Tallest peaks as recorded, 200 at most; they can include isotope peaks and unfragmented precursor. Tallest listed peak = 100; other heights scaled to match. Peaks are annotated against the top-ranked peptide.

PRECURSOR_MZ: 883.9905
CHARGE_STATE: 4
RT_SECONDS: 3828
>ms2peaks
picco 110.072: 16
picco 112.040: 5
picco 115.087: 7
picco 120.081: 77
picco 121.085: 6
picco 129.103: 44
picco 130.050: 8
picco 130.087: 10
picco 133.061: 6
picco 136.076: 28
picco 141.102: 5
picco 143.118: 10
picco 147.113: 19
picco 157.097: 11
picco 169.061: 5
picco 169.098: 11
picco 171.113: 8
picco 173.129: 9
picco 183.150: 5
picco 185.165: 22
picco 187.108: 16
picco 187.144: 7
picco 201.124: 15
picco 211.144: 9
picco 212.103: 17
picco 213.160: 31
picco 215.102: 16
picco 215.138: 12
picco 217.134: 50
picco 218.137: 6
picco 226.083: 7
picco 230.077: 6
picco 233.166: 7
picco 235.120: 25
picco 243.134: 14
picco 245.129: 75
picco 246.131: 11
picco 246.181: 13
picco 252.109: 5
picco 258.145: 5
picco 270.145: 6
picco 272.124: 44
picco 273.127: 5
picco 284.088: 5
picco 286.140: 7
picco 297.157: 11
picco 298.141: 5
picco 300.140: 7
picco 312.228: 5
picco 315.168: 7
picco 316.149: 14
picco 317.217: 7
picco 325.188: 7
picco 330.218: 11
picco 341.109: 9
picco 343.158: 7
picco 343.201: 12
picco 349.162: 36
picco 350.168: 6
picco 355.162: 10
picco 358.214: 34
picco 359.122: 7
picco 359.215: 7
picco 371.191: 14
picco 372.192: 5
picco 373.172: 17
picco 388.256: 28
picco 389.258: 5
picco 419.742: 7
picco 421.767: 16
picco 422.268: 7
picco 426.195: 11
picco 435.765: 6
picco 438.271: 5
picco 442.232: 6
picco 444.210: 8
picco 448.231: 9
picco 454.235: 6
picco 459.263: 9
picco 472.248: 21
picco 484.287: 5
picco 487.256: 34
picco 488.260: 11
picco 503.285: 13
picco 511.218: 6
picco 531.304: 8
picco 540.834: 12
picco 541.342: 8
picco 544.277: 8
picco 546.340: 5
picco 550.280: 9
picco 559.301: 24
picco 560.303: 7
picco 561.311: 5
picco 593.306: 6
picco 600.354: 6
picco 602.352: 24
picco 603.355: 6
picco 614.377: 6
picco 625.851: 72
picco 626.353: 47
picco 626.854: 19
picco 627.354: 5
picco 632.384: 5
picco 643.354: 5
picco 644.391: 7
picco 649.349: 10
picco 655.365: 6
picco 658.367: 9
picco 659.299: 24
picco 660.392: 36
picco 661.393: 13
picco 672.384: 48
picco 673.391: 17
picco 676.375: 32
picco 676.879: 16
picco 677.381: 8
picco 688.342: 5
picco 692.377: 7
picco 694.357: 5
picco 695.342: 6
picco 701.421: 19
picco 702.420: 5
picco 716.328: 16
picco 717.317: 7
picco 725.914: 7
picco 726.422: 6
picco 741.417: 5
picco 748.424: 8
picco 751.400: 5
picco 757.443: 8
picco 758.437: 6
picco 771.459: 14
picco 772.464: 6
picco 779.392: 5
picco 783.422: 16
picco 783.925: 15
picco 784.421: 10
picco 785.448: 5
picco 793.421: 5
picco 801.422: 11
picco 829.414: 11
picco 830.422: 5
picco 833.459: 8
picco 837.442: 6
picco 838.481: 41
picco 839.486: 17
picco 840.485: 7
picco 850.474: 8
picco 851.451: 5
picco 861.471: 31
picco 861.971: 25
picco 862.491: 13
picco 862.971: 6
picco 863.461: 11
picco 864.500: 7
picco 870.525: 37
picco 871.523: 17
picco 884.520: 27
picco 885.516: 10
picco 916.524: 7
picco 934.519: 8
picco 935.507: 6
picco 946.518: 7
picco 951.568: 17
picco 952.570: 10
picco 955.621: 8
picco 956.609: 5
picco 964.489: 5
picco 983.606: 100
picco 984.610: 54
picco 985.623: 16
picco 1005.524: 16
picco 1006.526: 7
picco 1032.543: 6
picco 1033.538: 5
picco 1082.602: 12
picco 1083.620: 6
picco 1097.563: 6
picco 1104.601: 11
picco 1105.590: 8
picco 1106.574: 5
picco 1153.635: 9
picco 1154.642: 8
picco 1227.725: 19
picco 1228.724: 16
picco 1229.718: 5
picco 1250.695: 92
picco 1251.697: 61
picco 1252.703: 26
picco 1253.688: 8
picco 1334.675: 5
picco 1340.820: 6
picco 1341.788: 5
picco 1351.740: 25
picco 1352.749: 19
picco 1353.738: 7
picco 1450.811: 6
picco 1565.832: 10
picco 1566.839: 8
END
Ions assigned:
| m/z | ion |
|---|---|
| 147.11 | y1 +K |
| 246.18 | y2 +V |
| 317.22 | y3 +A |
| 388.26 | y4 +A |
| 503.29 | y5 +D |
| 602.35 | y6 +V |
| 701.42 | y7 +V |
| 838.48 | y8 +H |
| 419.74 | y8++ |
| 951.57 | y9 +I |
| 1082.60 | y10 +M |
| 1153.64 | y11 +A |
| 1250.70 | y12 +P |
| 625.85 | y12++ |
| 1351.74 | y13 +T |
| 676.38 | y13++ |
| 1450.81 | y14 +V |
| 725.91 | y14++ |
| 1565.83 | y15 +D |
| 783.42 | y15++ |
| 861.47 | y17++ +GV |
| 946.52 | y19++ +GI |
| 1032.54 | y21++ +GD |
| 213.16 | b2 +LV |
| 312.23 | b3 +V |
| 546.34 | b5 +PH |
| 660.39 | b6 +N |
| 757.44 | b7 +P |
| 870.53 | b8 +I |
| 435.77 | b8++ |
| 983.61 | b9 +I |
| 540.83 | b10++ +P |
| 1227.73 | b11 +F |
| 1340.82 | b12 +I |
| 129.10 | y1-H2O |
| 130.09 | y1-NH3 |
| 643.35 | b6-NH3 |
| 185.17 | a2 |
| 632.38 | a6 |
| 141.10 | PA-CO internal |
| 143.12 | GI-CO internal |
| 157.10 | GV internal |
| 169.10 | PA internal |
| 171.11 | GI internal |
| 173.13 | VT-CO internal |
| 183.15 | PI-CO internal |
| 187.11 | VD-CO internal |
| 201.12 | VT internal |
| 211.14 | PI internal |
| 212.10 | NP internal |
| 215.10 | VD internal |
| 215.14 | IE-CO internal |
| 217.13 | PF-CO internal |
| 230.08 | GDG internal |
| 235.12 | PH internal |
| 243.13 | IE internal |
| 245.13 | PF internal |
| 252.11 | HN internal |
| 270.15 | TPA internal |
| 272.12 | GVD internal |
| 286.14 | DGI internal |
| 298.14 | DVT-H2O internal |
| 300.14 | PAM internal |
| 316.15 | DVT internal |
| 325.19 | NPI internal |
| 349.16 | PHN internal |
| 358.21 | IPF internal |
| 359.12 | EGDG internal |
| 371.19 | GVDV internal |
| 438.27 | NPII internal |
| 448.23 | VPHN internal |
| 487.26 | PFIE internal |
| 544.28 | PFIEG internal |
| 550.28 | PAMIH internal |
| 559.30 | PHNPI internal |
| 649.35 | PAMIHV internal |
| 672.38 | PHNPII internal |
| 110.07 | immonium H |
| 120.08 | immonium F |
| 121.09 | immonium F isotope |
| 218.14 | PF-CO internal isotope |
| 246.13 | PF internal isotope |
| 273.13 | GVD internal isotope |
| 350.17 | PHN internal isotope |
| 359.22 | IPF internal isotope |
| 372.19 | GVDV internal isotope |
| 389.26 | y4 isotope |
| 488.26 | PFIE internal isotope |
| 560.30 | PHNPI internal isotope |
| 561.31 | PHNPI internal 2nd isotope |
| 603.36 | y6 isotope |
| 626.35 | y12++ isotope |
| 626.85 | y12++ 2nd isotope |
| 627.35 | y12++ 3rd isotope |
| 661.39 | b6 isotope |
| 673.39 | PHNPII internal isotope |
| 676.88 | y13++ isotope |
| 677.38 | y13++ 2nd isotope |
| 702.42 | y7 isotope |
| 726.42 | y14++ isotope |
| 783.93 | y15++ isotope |
| 784.42 | y15++ 2nd isotope |
| 839.49 | y8 isotope |
| 840.49 | y8 2nd isotope |
| 861.97 | y17++ isotope |
| 871.52 | b8 isotope |
| 952.57 | y9 isotope |
| 984.61 | b9 isotope |
| 1154.64 | y11 isotope |
| 1228.72 | b11 isotope |
| 1229.72 | b11 2nd isotope |
| 1251.70 | y12 isotope |
| 1252.70 | y12 2nd isotope |
| 1352.75 | y13 isotope |
| 1566.84 | y15 isotope |
Match: LVVPHNPIIPFIEGDGIGVDVTPAMIHVVDAAVK (high, 99%)
Modifications: none
Elemental formula: C163H262N40O45S
Monoisotopic mass: 3531.9163 Da
Mass error: +4.7 ppm
Matched intensity: 74%
Bond coverage: 28 of 33
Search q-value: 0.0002
Precursor neutral mass: 3531.933 Da

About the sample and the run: Digestion enzyme: trypsin. Fragment spectra were generated by HCD and measured on Q Exactive.